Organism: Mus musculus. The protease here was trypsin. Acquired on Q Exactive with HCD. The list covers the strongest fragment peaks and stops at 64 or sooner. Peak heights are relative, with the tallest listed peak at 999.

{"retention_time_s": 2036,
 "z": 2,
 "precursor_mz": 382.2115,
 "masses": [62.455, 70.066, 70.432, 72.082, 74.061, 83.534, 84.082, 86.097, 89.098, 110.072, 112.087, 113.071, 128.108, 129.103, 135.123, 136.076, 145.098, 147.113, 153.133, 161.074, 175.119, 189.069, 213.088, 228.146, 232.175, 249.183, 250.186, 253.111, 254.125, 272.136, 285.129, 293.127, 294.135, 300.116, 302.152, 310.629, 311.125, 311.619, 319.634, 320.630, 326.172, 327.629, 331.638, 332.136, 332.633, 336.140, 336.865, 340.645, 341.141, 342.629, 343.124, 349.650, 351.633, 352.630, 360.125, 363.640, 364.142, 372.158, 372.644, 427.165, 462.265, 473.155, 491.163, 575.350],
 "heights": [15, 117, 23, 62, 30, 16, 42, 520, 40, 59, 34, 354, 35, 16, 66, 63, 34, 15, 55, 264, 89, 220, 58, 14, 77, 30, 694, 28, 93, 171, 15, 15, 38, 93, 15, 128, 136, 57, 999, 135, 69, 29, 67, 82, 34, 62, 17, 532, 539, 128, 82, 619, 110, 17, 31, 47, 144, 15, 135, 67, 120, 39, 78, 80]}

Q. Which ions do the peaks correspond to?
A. 153.133 = y1+ +K[Label:13C(6)] | 250.186 = y2+ +P | 462.265 = y4+ +PD | 575.350 = y5+ +L | 189.069 = b2+ +GM | 302.152 = b3+ +L | 135.123 = y1-H2O+ | 232.175 = y2-H2O+ | 161.074 = a2+ | 326.172 = int. LPD | 70.066 = imm(P) | 86.097 = imm(L/I)

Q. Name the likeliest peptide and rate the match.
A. GMLPDPK[Label:13C(6)]
Estimated probability: 95%

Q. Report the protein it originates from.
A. ADP/ATP translocase 1 (Slc25a4, P48962), residues 200 to 206; number of other genes with the same peptide: 1.

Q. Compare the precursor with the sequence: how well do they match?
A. Taking 382.2093 as the calculated m/z, the error equals +5.6 ppm.

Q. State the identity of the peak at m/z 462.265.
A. What appears at m/z 462.265 is y4+, namely the last 4 residues (PDPK), charge 1+.

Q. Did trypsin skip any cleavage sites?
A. No site was missed.